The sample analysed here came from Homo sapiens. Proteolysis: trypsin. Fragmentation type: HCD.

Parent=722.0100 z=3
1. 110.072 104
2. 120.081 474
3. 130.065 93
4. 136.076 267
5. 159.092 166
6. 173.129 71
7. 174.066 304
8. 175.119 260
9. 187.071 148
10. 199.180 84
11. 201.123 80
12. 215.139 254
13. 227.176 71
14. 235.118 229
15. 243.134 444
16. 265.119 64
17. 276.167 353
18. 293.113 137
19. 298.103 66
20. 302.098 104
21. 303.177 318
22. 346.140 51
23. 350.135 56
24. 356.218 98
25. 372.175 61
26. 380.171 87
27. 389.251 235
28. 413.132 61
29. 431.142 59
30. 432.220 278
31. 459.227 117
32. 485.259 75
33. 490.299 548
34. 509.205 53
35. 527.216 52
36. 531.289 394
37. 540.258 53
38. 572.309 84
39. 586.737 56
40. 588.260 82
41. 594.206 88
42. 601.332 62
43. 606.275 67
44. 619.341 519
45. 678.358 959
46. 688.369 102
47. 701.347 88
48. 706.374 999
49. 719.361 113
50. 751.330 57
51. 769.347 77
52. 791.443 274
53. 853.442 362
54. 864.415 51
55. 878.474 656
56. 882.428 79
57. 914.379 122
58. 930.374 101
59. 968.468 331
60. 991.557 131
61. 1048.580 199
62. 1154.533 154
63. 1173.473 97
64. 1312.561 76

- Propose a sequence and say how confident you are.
  HPYAAM(+15.99)ENWGLSIFVEQR
Confidence: 90%
Alternative assignments: none in contention

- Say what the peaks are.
  110.072	immonium H
120.081	immonium F
136.076	immonium Y
159.092	immonium W
173.129	int. LS-CO
175.119	y1
201.123	int. LS
235.118	b2
303.177	y2
380.171	b3-H2O
432.220	y3
531.289	y4
540.258	b5
678.358	y5
791.443	y6
878.474	y7
930.374	b8
991.557	y8
1048.580	y9
1173.473	b10

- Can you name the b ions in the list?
  b2, b5, b8 and b10.

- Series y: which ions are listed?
  y1, y2, y3, y4, y5, y6, y7, y8 and y9.